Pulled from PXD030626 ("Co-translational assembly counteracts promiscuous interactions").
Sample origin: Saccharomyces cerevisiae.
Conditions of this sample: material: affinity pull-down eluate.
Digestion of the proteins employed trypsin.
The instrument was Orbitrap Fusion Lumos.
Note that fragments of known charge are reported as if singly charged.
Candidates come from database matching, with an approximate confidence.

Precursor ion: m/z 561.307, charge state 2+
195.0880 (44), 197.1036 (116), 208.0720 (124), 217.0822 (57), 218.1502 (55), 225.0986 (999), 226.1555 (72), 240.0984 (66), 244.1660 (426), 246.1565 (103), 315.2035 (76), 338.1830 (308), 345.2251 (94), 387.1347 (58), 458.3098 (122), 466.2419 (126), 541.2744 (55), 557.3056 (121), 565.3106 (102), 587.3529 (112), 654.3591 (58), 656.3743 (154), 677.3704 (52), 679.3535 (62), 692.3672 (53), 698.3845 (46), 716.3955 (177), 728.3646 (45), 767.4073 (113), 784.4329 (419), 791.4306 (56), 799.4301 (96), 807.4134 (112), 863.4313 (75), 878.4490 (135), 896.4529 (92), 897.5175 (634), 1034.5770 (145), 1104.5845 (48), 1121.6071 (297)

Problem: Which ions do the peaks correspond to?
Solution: a2 at 197.10; b2 at 225.10; y2-H2O at 226.16; y2 at 244.17; y3 at 315.20; b3 at 338.18; b4 at 466.24; y5 at 557.31; b5 at 565.31; y6 at 656.37; b6 at 679.35; y7-NH3 at 767.41; y7 at 784.43; b7 at 807.41; b8 at 878.45; y8 at 897.52; y9 at 1034.58; precursor at 1121.61

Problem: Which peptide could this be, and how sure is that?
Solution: {"SHIQVNQAPK": "99%"}